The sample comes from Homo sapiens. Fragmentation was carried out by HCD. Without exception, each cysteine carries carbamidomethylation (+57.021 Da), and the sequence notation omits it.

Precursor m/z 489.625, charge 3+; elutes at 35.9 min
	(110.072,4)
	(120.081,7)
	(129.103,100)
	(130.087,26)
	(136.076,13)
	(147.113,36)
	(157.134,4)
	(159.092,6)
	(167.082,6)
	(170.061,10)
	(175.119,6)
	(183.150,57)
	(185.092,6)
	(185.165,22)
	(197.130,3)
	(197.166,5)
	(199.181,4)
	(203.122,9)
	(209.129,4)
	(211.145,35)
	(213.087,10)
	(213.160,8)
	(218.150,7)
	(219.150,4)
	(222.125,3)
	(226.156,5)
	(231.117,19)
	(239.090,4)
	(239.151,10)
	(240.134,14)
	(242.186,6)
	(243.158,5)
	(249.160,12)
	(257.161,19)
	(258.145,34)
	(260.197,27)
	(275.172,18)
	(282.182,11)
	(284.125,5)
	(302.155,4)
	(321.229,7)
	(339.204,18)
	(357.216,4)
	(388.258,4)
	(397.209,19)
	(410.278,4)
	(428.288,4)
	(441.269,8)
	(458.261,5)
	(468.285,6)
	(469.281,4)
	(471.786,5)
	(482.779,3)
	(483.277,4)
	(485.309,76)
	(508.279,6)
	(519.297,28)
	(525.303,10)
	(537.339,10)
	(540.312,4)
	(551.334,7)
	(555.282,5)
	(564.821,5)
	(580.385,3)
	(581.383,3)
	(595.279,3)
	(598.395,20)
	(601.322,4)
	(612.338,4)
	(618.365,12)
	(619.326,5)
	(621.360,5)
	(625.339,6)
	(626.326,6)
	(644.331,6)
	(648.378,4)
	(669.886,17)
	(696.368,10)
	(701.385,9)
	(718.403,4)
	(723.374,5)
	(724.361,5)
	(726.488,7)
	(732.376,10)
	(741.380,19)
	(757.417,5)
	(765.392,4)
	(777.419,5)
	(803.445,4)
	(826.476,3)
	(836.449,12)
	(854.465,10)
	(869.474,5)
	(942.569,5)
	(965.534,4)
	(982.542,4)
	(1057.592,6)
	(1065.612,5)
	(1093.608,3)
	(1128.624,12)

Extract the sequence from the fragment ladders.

The precursor is at m/z 489.625, its charge is 3+, and its neutral mass is 1465.853 Da.

y ions, from the C-terminus, starting at water plus a proton (19.018):
y1 147.113: +128.095 = K
y2 275.172: +128.059 = Q
y3 388.258: +113.086 = L/I
y4 485.309: +97.051 = P
y5 598.395: +113.086 = L/I
y6 726.488: +128.093 = K
y8 942.569: +216.081 = tentatively D + T, or E + S, order unknown
y9 1057.592: +115.023 = D
y10 1128.624: +71.032 = A
From the last y ion to the whole peptide (MH+): 338.24 = a stretch that the mass alone does not identify

b ions: N-terminus first, starting mass one proton (1.007):
b2 226.156: +225.149 = tentatively K + P, order unknown
b4 410.278: +184.122 = tentatively A + L/I, order unknown
b5 525.303: +115.025 = D
b6 612.338: +87.035 = S
b7 741.380: +129.042 = E
b8 869.474: +128.094 = K

Joining the ladders at b 226.156 and y 1128.624: 113.09 = L/I

Reading, N- to C-terminus: [gap 225.149]LADSEKLPLQK (unresolved stretches are given as masses). Read L as L or I.

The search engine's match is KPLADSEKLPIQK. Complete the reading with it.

225.149 = KP (calculated 225.148)
Whole peptide: calculated 1465.850 Da, measured 1465.853.

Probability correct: 99%
Assignments:
| m/z | ion |
|---|---|
| 129.103 | y1-H2O+ |
| 485.309 | y4+ |
| 147.113 | y1+ |
| 258.145 | y2-NH3+ |
| 130.087 | y1-NH3+ |
| 598.395 | y5+ |
| 257.161 | y2-H2O+ |
| 397.209 | int(PLAD) |
| 741.380 | b7+ |
| 339.204 | int(PIQ) |
| 275.172 | y2+ |
| 669.886 | y12++ |
| 1128.624 | y10+ |
| 282.182 | int(PLA) |
| 525.303 | b5+ |
| 726.488 | y6+ |
| 321.229 | b3-H2O+ |
| 508.279 | b5-NH3+ |
| 1057.592 | y9+ |
| 468.285 | y4-NH3+ |
| 226.156 | b2+ |
| 471.786 | y8++ |
| 869.474 | b8+ |
| 723.374 | b7-H2O+ |
| 942.569 | y8+ |
| 458.261 | int(SEKL) |
| 621.360 | y11++ |
| 564.821 | y10++ |
| 243.158 | y4++ |
| 388.258 | y3+ |
| 612.338 | b6+ |
| 540.312 | b10++ |
| 483.277 | b9-H2O++ iso1 |
| 209.129 | b2-NH3+ |
| 965.534 | b9-NH3+ |
| 410.278 | b4+ |
| 482.779 | b9-H2O++ |
| 197.130 | b4-NH3++ |